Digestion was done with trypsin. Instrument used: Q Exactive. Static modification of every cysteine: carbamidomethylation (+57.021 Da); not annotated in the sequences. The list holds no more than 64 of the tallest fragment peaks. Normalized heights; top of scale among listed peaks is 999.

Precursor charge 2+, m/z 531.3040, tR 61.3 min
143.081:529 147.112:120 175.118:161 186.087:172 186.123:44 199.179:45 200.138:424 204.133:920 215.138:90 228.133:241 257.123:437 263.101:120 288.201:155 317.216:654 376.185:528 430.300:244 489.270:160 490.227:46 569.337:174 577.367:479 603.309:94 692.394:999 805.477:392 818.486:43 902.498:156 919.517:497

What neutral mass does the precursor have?
Taking the proton mass 1.00728 off the m/z and then multiplying by 2 gives 1060.593 Da.

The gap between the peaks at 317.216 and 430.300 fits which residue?
A residue mass of 113.084, that of leucine or isoleucine (L/I), matches the observed gap of 113.084.

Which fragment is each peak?
147.11 y(1) +K; 204.13 y(2) +G; 317.22 y(3) +I; 430.30 y(4) +L; 577.37 y(5) +F; 692.39 y(6) +N(deam); 805.48 y(7) +L; 919.52 y(8) +N; 143.08 b(2) +AA; 257.12 b(3) +N; 186.12 y(2)-H2O; 902.50 y(8)-NH3; 186.09 internal AN; 200.14 internal NL-CO; 228.13 internal NL; 263.10 internal N(deam)F; 376.19 internal LN(deam)F; 489.27 internal LN(deam)FL; 490.23 internal NLN(deam)F

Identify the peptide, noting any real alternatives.
1) AANLN(deam)FLIGK (very high)

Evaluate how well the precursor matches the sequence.
Theoretical m/z 531.3031; mass error +1.6 ppm.

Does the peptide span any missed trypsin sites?
None present.